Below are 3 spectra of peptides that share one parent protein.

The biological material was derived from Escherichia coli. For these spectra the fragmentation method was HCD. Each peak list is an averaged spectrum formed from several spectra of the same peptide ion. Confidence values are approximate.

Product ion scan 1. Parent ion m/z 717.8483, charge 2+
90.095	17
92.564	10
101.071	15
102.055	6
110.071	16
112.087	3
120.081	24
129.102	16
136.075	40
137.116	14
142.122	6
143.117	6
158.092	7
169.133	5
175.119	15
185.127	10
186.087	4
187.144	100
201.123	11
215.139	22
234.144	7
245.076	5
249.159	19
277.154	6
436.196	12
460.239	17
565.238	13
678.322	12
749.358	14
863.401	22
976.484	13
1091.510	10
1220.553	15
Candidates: {"TIEDLNAIESCAR": "99%"}
Ions assigned:
| m/z | ion |
|---|---|
| 102.055 | imm(E) |
| 112.087 | imm(R-NH3) |
| 158.092 | y(1)-NH3 |
| 175.119 | y(1) |
| 185.127 | int. AI |
| 186.087 | int. NA |
| 187.144 | a(2) |
| 215.139 | b(2) |
| 245.076 | int. ED |
| 436.196 | y(4) |
| 565.238 | y(5) |
| 678.322 | y(6) |
| 749.358 | y(7) |
| 863.401 | y(8) |
| 976.484 | y(9) |
| 1091.510 | y(10) |
| 1220.553 | y(11) |

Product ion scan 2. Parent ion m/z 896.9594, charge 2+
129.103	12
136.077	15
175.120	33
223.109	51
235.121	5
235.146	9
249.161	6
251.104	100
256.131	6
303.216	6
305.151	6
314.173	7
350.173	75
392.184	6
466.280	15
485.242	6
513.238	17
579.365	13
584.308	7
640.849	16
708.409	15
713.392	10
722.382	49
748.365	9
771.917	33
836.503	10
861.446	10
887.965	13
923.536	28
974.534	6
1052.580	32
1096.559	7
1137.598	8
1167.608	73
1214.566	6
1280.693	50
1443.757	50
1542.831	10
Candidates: {"SYVYLDESKEIYKR": "99%"}
Ions assigned:
| m/z | ion |
|---|---|
| 136.077 | imm(Y) |
| 175.120 | y(1) |
| 223.109 | a(2) |
| 251.104 | b(2) |
| 303.216 | y(2) |
| 350.173 | b(3) |
| 392.184 | int. YLD |
| 466.280 | y(3) |
| 485.242 | a(4) |
| 513.238 | b(4) |
| 579.365 | y(4) |
| 584.308 | y(9)++ |
| 640.849 | y(10)++ |
| 708.409 | y(5) |
| 722.382 | y(11)++ |
| 771.917 | y(12)++ |
| 836.503 | y(6) |
| 887.965 | parent-H2O++ |
| 923.536 | y(7) |
| 1052.580 | y(8) |
| 1167.608 | y(9) |
| 1214.566 | b(10) |
| 1280.693 | y(10) |
| 1443.757 | y(11) |
| 1542.831 | y(12) |

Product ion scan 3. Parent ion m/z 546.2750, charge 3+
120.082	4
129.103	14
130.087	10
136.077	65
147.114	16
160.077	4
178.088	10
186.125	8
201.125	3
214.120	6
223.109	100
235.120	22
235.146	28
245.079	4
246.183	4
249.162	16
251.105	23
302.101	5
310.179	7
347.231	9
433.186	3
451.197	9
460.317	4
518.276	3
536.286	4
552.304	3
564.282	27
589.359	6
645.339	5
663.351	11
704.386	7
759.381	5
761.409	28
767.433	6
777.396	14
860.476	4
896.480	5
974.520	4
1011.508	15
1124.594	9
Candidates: {"SYVYLDESKEIYK": "99%"}
Ions assigned:
| m/z | ion |
|---|---|
| 129.103 | y(1)-H2O |
| 130.087 | y(1)-NH3 |
| 136.077 | imm(Y) |
| 147.114 | y(1) |
| 223.109 | a(2) |
| 245.079 | int. DE |
| 251.105 | b(2) |
| 310.179 | y(2) |
| 552.304 | y(4) |
| 767.433 | y(6) |
| 896.480 | y(7) |
| 1011.508 | y(8) |
| 1124.594 | y(9) |

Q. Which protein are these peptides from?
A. Nitrite reductase (NADH) large subunit (nirB, P08201).

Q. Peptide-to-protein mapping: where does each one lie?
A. TIEDLNAIESCAR (131-143), SYVYLDESKEIYK (345-357), SYVYLDESKEIYKR (345-358).

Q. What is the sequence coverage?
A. Together they cover 27 out of 847 residues (3%).